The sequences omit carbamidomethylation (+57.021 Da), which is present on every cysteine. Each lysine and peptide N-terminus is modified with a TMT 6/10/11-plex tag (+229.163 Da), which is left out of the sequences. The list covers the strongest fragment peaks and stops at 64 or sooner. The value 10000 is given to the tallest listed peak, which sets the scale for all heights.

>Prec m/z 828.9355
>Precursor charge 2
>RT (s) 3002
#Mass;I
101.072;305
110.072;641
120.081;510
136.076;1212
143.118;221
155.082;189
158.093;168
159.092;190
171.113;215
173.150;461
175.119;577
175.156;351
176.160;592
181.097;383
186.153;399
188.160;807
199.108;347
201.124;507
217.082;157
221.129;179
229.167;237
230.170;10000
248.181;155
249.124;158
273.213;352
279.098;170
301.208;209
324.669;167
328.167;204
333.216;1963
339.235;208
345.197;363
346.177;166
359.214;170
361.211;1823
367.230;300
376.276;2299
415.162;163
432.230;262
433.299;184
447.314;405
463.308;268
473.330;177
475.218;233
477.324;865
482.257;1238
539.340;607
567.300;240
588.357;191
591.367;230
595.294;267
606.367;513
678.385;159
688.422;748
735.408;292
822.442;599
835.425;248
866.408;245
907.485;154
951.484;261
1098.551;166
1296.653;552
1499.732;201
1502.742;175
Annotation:
230.170 tag ion
376.276 y1+
333.216 a1+
361.211 b1+
477.324 y2+
822.442 y5+
1296.653 y9+
606.367 y3+
120.081 imm. F
735.408 y4+
951.484 y6+
835.425 b5+
475.218 int PTFE
328.167 int PTF-H2O
588.357 y3-H2O+
346.177 int PTF
1098.551 y7+
Match: MPTFESEETK [99%]
Modified residues: only the fixed ones; Error: +5.0 ppm; Matched intensity: 56%; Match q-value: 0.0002; Protein's organism: Mus musculus; Order taken from the database: P2-T3

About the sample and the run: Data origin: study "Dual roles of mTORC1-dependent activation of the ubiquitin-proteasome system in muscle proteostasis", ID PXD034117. The analysed material came from Mus musculus. Recorded for this sample: material: skeletal muscle. The peptides result from digestion with trypsin. MS/MS acquired on Q Exactive HF.